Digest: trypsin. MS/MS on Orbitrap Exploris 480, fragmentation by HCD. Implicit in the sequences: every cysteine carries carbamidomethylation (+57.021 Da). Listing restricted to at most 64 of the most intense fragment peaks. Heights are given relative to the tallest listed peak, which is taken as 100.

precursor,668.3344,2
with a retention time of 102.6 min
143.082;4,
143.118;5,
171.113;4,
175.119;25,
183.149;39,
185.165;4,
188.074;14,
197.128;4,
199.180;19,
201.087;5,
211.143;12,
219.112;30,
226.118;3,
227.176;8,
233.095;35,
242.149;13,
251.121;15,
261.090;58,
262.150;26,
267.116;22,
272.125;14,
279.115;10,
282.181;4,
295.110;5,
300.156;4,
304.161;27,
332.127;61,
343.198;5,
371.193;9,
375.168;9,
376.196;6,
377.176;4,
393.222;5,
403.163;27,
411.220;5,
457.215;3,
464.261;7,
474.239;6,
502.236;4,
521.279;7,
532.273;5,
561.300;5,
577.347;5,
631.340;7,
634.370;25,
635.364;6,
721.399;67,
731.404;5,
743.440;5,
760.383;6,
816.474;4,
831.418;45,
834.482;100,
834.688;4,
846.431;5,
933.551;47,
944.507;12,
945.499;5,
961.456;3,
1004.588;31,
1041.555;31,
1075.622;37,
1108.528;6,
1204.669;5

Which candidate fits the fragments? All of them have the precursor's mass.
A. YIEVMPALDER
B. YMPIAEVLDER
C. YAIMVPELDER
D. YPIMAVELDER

Option B. Tally of matched b and y ions: 4 for A, 10 for B, 3 for C and 5 for D.

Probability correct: 99%
Annotated peaks: 175.119 -> y1, 267.116 -> a2, 295.110 -> b2, 304.161 -> y2, 521.279 -> y9(2+), 532.273 -> y4, 631.340 -> y5, 760.383 -> y6, 831.418 -> y7, 944.507 -> y8, 1041.555 -> y9